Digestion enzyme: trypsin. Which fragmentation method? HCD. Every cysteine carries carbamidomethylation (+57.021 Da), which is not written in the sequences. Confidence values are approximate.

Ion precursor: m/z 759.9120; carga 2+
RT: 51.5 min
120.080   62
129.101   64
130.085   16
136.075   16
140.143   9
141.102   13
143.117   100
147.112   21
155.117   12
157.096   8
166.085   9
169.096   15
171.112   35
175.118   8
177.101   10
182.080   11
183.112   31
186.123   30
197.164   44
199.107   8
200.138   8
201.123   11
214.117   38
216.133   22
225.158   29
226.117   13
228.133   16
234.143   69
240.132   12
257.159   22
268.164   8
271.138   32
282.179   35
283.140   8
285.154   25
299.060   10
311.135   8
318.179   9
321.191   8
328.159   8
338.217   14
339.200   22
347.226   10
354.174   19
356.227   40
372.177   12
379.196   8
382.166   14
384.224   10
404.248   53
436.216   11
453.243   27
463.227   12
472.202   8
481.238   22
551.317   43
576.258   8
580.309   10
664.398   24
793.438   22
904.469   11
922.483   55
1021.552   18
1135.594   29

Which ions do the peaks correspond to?
143.12 (a2+); 234.14 (y2+); 129.10 (y1-H2O+); 120.08 (immonium F); 922.48 (y8+); 404.25 (y4+); 551.32 (y5+); 356.23 (a5+); 214.12 (VN internal); 171.11 (b2+); 271.14 (GVN internal); 183.11 (IS-H2O internal); 186.12 (VN-CO internal); 1135.59 (y10+); 285.15 (b4+); 664.40 (y6+); 481.24 (b6-NH3+); 216.13 (y2-H2O+); 257.16 (a4+); 793.44 (y7+); 147.11 (y1+); 1021.55 (y9+); 130.09 (y1-NH3+); 228.13 (b3+); 372.18 (EEL internal); 904.47 (y8-H2O+); 201.12 (IS internal); 347.23 (y3+); 580.31 (b7-NH3+); 384.22 (b5+); 318.18 (LFG internal); 157.10 (GV internal); 328.16 (GGVN internal); 472.20 (NVEE internal); 200.14 (a3+)

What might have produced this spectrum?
{"GLGGVNVEELFGISK": "very strong"}

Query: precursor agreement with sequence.
Theoretical m/z 759.9118; mass error +0.3 ppm.

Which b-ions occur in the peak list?
b2, b3, b4 and b5.

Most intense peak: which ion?
The peak at m/z 143.117 is a2+: the first 2 residues (GL), charge 1+, minus CO.

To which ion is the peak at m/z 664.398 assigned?
m/z 664.398 is identified as y6+, representing the last 6 residues (LFGISK), charge 1+.